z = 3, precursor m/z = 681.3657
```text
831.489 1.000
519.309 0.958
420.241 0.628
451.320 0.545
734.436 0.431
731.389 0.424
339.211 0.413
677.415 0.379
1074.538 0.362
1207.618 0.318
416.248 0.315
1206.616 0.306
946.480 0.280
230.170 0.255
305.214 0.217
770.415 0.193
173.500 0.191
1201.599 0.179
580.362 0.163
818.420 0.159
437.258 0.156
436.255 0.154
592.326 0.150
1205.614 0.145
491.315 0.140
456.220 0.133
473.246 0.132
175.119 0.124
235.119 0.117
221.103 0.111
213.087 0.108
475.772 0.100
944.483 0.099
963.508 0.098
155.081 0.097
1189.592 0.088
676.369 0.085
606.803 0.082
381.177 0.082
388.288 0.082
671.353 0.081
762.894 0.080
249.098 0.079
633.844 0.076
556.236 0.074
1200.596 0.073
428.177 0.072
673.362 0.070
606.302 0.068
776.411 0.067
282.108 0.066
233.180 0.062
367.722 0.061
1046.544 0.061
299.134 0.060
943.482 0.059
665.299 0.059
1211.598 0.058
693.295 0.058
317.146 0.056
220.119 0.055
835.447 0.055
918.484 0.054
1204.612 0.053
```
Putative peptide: [TMTpro]-DVPDSQQHPGPEK[TMTpro]
Est. probability: 0.99
Modified residues: a TMTpro tag on the N-terminus and a TMTpro tag on K13 | Monoisotopic mass: 2041.0726 Da | Precursor error: +1.3 ppm | Explained intensity: 65% | Bonds covered: 11 of 12 | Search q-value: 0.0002 | Protein match: Bromodomain containing 4 (Brd4, D3ZGX8) | Measured neutral mass: 2041.075 Da
Ion assignments: internal PG at 155.081 | internal PD at 213.087 | internal HP at 235.119 | whole tag at 305.214 | y3(2+) at 339.211 | y4(2+) at 367.722 | internal PGPE at 381.177 | y5(2+) at 416.248 | b1 at 420.241 | internal PDSQ at 428.177 | y1 at 451.320 | y6-H2O(2+) at 475.772 | a2 at 491.315 | b2 at 519.309 | internal PDSQQ at 556.236 | y2 at 580.362 | b8(2+) at 606.302 | b8(2+) M+1 at 606.803 | y3 at 677.415 | internal PDSQQH at 693.295 | b4 at 731.389 | y4 at 734.436 | b5 at 818.420 | y5 at 831.489 | a6 at 918.484 | b6 at 946.480 | a7 at 1046.544 | b7 at 1074.538 | b8 at 1211.598

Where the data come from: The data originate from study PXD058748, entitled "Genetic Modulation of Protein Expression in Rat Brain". Biological source: Rattus norvegicus. Conditions of this sample: material: whole brain. The digestion used trypsin. Spectra were recorded on Orbitrap Fusion using HCD fragmentation.